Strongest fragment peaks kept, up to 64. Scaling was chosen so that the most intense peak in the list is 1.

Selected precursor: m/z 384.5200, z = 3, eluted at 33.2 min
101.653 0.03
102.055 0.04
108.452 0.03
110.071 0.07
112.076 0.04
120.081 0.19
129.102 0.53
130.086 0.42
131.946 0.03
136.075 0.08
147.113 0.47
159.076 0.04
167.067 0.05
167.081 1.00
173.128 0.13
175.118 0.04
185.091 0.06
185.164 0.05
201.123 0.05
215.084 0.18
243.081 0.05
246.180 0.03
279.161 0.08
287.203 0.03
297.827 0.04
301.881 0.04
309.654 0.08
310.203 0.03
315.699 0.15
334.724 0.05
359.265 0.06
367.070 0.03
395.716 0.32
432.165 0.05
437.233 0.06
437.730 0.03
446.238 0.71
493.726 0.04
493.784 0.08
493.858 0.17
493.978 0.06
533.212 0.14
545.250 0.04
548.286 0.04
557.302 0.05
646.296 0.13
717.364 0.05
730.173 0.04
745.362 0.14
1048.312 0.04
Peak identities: {"y1": 147.113, "y2": 246.180, "y3": 359.265, "y5^2": 315.699, "y6^2": 395.716, "y7^2": 446.238, "y7^3": 297.827, "y1-H2O": 129.102, "y1-NH3": 130.086, "y7-H2O^2": 437.233, "y7-NH3^2": 437.730, "b2-H2O": 243.081, "a1": 102.055, "int(C(cam)RD)": 432.165, "int(TC(cam)RD)": 533.212, "int(C(cam)RDI)": 545.250}
Ranking: {"EMTC(cam)RDIVK": 0.90}
Elemental formula: C46H82N14O16S2; Precursor mass error: -8.1 ppm; Matched intensity: 49%; Order taken from the database: E1-M2, R5-D6

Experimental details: Sample source (organism): Homo sapiens. Experimental condition: clinical group: acute myeloid leukemia; method: Q Exactive LC-MS/MS. Proteins were proteolysed with trypsin. The fragments were produced by HCD.